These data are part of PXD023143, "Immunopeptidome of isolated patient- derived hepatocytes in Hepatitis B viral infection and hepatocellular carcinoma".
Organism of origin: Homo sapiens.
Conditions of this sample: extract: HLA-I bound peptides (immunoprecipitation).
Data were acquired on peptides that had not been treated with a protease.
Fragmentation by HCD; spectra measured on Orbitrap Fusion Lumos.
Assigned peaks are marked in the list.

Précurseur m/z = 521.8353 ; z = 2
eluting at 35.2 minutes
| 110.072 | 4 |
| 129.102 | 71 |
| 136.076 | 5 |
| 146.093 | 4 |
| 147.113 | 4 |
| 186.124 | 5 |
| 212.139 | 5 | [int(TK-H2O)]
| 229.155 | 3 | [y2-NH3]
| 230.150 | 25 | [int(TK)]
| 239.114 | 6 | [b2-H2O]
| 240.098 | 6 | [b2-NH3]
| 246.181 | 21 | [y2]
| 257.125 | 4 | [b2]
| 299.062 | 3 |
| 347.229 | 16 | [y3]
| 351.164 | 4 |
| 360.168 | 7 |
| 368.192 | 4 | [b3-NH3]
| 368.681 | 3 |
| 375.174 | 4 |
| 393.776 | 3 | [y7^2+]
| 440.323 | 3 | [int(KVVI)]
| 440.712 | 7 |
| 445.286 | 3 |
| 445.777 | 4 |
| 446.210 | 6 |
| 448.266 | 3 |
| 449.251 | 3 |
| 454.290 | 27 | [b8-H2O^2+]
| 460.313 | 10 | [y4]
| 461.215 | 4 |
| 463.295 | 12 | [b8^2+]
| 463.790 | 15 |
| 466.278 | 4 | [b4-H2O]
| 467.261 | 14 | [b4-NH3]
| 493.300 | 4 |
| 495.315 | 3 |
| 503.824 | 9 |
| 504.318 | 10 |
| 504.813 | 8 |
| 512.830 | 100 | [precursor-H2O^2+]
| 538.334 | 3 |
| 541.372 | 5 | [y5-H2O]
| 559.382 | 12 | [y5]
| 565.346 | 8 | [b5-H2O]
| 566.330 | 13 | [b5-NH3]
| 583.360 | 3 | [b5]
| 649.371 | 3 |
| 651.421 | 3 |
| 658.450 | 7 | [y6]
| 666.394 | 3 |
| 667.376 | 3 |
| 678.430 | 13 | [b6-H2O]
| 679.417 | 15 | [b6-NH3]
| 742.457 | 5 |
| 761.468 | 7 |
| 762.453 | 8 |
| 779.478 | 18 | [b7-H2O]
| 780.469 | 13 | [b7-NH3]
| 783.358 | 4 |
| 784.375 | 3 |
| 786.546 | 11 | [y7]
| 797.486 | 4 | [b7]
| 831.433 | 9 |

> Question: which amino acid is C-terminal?
V (valine).

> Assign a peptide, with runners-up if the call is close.
QQKVVITKV
ID confidence: 0.99

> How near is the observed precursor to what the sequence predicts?
The deviation from the calculated m/z of 521.8346 is +1.4 ppm.